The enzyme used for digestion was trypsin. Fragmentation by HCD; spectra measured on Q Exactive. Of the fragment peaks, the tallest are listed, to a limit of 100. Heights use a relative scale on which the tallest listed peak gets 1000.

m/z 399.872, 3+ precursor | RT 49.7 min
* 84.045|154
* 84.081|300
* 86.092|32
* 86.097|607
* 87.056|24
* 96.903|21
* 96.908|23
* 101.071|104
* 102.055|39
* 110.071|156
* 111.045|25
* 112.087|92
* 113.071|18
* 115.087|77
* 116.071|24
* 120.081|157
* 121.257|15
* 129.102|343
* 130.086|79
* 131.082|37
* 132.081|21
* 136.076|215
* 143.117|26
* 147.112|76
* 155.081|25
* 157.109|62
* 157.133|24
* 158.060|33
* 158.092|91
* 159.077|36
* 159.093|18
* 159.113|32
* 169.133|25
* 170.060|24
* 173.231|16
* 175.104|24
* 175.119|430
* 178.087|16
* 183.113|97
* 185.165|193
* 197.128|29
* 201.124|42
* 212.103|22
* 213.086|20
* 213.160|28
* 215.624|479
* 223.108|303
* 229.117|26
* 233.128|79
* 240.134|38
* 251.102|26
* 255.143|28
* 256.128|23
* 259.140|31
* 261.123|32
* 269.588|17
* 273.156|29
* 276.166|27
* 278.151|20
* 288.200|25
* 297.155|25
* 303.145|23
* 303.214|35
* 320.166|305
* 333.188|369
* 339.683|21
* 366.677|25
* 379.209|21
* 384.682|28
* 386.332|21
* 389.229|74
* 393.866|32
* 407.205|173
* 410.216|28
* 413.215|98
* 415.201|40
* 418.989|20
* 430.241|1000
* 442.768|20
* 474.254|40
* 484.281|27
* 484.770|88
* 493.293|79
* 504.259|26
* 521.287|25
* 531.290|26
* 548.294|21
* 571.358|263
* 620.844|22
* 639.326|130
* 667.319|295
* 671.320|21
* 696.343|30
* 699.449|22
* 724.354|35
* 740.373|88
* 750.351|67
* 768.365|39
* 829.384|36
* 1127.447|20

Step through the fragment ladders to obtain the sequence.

Neutral mass 1196.594 Da (precursor m/z 399.872, 3+).

Start at 19.018 (water plus a proton) and follow the y series from the C-terminus:
y1 175.119: +156.101 = R
y2 276.166: +101.047 = T
y3 333.188: +57.022 = G
y4 430.241: +97.053 = P
y5 531.290: +101.049 = T
Gap from the last y ion to MH+: 666.31 = residues not identified by this step

The b ions, taken from the N-terminus, build up from a proton (1.007):
b2 251.102: +250.095 = possibly S + Y
b3 407.205: +156.103 = R
b4 504.259: +97.054 = P
b5 667.319: +163.060 = Y
b6 768.365: +101.046 = T

The steps fix [250.095 Da]RPYTPGTR, where a mass stands for residues that they leave open.

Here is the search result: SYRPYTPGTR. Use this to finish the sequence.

Gap 250.095 -> SY (250.095)
The peptide's calculated mass is 1196.594 Da.

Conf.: high, 99%
Identified fragments:
ion	m/z
immonium R-NH3	112.087
int. GT-CO	131.082
immonium Y	136.076
int. PG	155.081
y1-H2O	157.109
y1-NH3	158.092
int. GT	159.077
y1	175.119
y4++	215.624
a2	223.108
int. PY-CO	233.128
b2	251.102
int. TPG	256.128
y2-NH3	259.140
int. PY	261.123
y2	276.166
y3	333.188
a3	379.209
b6++	384.682
precursor-H2O+++	393.866
b3	407.205
y4-NH3	413.215
y4	430.241
y8++	474.254
b4	504.259
y5	531.290
a5	639.326
b5	667.319
a6	740.373
b6-H2O	750.351
b6	768.365